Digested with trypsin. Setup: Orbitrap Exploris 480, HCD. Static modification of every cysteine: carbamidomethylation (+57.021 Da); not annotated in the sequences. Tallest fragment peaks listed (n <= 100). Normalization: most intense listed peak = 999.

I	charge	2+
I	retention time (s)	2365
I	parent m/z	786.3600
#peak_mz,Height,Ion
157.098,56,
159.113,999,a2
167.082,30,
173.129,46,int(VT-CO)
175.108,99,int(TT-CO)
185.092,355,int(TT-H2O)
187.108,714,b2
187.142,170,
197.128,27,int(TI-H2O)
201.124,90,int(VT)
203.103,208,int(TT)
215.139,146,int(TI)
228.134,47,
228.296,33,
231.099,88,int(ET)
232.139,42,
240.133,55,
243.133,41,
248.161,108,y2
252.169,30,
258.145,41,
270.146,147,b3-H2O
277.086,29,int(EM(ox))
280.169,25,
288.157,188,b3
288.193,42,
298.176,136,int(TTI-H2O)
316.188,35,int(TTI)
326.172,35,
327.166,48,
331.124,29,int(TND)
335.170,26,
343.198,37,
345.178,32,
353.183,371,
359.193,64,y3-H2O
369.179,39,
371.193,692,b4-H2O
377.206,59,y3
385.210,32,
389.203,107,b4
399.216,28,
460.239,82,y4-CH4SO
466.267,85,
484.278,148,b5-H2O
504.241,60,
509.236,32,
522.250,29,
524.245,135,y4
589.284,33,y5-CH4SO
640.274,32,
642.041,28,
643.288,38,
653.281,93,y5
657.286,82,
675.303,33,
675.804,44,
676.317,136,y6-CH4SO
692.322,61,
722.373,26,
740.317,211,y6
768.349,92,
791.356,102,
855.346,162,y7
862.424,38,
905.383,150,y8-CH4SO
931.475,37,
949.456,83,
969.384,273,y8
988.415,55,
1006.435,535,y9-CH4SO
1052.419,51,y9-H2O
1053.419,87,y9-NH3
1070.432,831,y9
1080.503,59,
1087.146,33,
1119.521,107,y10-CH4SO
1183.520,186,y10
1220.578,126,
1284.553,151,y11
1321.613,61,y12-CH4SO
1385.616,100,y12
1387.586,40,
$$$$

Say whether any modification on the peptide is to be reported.
Yes. To be listed: oxidation on M11.

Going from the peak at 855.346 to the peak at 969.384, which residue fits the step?
Peak-to-peak difference 114.038; matches asparagine (N), residue mass 114.043.

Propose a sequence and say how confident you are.
#1 SVTTITNDSEM(ox)ETK, near certain, 99%